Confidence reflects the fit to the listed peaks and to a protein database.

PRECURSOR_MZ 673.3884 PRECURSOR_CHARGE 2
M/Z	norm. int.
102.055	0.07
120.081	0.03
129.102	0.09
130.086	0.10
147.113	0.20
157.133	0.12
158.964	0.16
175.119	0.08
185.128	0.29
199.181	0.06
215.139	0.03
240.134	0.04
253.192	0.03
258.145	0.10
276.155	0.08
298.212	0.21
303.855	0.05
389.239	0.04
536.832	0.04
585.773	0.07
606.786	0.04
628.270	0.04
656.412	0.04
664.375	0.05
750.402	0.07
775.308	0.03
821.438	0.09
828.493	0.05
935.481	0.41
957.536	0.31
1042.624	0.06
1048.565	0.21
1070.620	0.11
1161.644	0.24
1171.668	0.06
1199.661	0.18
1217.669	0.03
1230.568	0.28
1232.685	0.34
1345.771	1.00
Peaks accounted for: 147.113 is y1 +K; 276.155 is y2 +E; 389.239 is y3 +I; 750.402 is y6 +PLE[+21.9819]; 821.438 is y7 +A; 935.481 is y8 +N; 1048.565 is y9 +I; 1161.644 is y10 +L; 1232.685 is y11 +A; 185.128 is b2 +IA; 298.212 is b3 +L; 957.536 is b9; 1070.620 is b10 +I; 1199.661 is b11 +E; 129.102 is y1-H2O; 130.086 is y1-NH3; 258.145 is y2-H2O; 157.133 is a2; 1042.624 is a10; 1171.668 is a11; 1345.771 is precursor; 102.055 is Imm-E
Candidate: IALINAPLEIEK and a sodium ion in place of a proton (+21.982 Da), position not fixed by the fragments (90%)
Source protein: Thermosome subunit (ths, A0A2K5ANY4) | Position in protein: 244-255 | Observed mass: 1344.762 Da

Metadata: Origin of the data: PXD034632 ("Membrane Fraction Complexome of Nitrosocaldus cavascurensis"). Sample source (organism): Candidatus Nitrosocaldus cavascurensis. The sample: material: cell membrane fraction; medium: freshwater medium with 1 mM ammonium chloride and 1 mM pyruvate; setting: bioreactor batch culture at 68 °C, pH 7.0; extract: n-dodecyl-beta-D-maltoside solubilized membrane proteins, blue-native PAGE gel bands. Cleavage enzyme: trypsin. Acquired on Q Exactive HF. These are deconvoluted peaks, so an ion of higher charge, the precursor included, can appear at its 1+ m/z.